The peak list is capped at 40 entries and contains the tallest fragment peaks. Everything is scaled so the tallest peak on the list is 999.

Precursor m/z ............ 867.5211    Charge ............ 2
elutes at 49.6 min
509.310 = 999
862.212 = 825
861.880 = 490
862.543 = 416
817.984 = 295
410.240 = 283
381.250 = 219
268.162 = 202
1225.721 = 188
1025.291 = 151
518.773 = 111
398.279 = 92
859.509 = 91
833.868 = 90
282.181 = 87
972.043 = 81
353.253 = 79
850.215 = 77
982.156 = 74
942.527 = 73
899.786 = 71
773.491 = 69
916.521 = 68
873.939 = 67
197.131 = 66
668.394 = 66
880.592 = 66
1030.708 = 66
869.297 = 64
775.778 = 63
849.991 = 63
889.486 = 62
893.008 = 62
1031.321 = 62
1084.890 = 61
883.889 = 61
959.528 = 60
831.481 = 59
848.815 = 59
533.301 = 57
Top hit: VPAIQPVLTGLSRIVNG (prob. 0.90)
Chemical formula: C78H136N22O22
Backbone bonds with an ion: 6 of 16
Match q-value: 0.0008
Species: Mus musculus
Order not fixed by the main ion series: P6-L8, T9-G17
Peak annotations:
ion	m/z
b(2)	197.131
b(3)	268.162
internal-PAI	282.181
a(4)	353.253
b(4)	381.250
internal-PAIQ	410.240
b(5)	509.310
y(13)-H2O++	668.394
y(16)++	817.984
y(9)	916.521
y(12)	1225.721

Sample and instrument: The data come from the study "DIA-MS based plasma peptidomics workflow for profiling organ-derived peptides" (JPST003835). The origin of the sample is Mus musculus. The sample: material: pancreas; extract: endogenous peptide extract. Data were acquired on peptides that had not been treated with a protease. Instrument for these spectra: timsTOF HT.